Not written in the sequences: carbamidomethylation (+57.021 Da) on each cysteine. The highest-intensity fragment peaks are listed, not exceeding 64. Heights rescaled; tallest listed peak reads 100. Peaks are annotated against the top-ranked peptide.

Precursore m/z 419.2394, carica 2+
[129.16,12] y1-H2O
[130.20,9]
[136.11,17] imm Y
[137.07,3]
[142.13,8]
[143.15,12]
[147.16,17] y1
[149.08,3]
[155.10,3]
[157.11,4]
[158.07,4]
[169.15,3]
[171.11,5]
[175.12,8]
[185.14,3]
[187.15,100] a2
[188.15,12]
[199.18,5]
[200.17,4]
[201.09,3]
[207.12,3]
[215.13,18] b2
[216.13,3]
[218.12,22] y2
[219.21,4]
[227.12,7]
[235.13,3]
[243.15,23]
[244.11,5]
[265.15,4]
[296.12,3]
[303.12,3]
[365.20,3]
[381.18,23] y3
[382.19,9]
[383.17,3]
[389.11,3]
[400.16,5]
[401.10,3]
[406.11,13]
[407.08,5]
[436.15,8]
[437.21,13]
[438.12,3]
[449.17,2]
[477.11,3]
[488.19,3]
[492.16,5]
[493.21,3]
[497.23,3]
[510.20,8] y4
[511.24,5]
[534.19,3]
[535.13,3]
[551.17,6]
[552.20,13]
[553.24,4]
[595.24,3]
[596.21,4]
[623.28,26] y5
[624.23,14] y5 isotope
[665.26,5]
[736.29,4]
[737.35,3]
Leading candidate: TILEYAK, probability 99%
Modifications: none
Chemical formula: C39H64N8O12
Calculated monoisotopic mass: 836.4644 Da
Precursor error: -0.1 ppm
Intensity explained: 47%
Backbone bonds with an ion: 5 of 6
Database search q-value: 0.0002
Measured neutral mass: 836.464 Da

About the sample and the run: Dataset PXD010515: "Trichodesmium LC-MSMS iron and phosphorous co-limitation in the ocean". The sample was sourced from Trichodesmium erythraeum IMS101. Sample details: strain: IMS101. Digested with trypsin. The instrument used was Orbitrap Fusion. Fragment masses are of low resolution, good to about 0.5 m/z.